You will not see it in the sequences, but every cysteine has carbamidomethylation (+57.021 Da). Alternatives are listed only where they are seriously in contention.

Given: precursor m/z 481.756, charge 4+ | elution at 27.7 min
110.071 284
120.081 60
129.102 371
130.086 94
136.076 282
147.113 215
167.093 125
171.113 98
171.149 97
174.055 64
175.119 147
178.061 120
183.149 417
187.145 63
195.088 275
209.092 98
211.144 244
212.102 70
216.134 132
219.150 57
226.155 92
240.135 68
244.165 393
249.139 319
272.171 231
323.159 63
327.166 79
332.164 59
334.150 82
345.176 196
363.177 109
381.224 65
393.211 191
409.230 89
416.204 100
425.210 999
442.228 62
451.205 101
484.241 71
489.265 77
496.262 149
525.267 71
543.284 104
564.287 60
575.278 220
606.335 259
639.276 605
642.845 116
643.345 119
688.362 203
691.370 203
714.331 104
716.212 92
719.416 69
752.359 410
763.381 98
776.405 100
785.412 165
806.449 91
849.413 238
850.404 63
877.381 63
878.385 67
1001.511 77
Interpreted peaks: y1 at 147.11, y2 at 244.17, y3 at 381.22, y5 at 606.34, y6 at 719.42, y7 at 806.45, y12^2 at 642.85, y13^2 at 691.37, b2 at 216.13, b3 at 345.18, b4 at 442.23, y1-H2O at 129.10, y1-NH3 at 130.09, y2-H2O at 226.16, b3-H2O at 327.17, b5-H2O at 525.27, internal-PGG at 212.10, internal-PQH at 363.18, Imm-H at 110.07, y12^2 isotope at 643.35
ID: SKEPTPGGLNHSLPQHPK
Estimated confidence: very strong
PTMs: none; Theoretical neutral mass: 1922.9963 Da; From protein: Histone deacetylase 5 (HDAC5, Q9UQL6); Position in protein: 195-212; Species: Homo sapiens

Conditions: Species: Homo sapiens. Experimental condition: clinical group: histologically normal; time: adult; material: ovary; extract: basic reversed-phase peptide fractionation; method: basic reversed-phase fractionation, LTQ Orbitrap Elite; fraction: 02. The proteins underwent trypsin digestion. Fragmentation = HCD.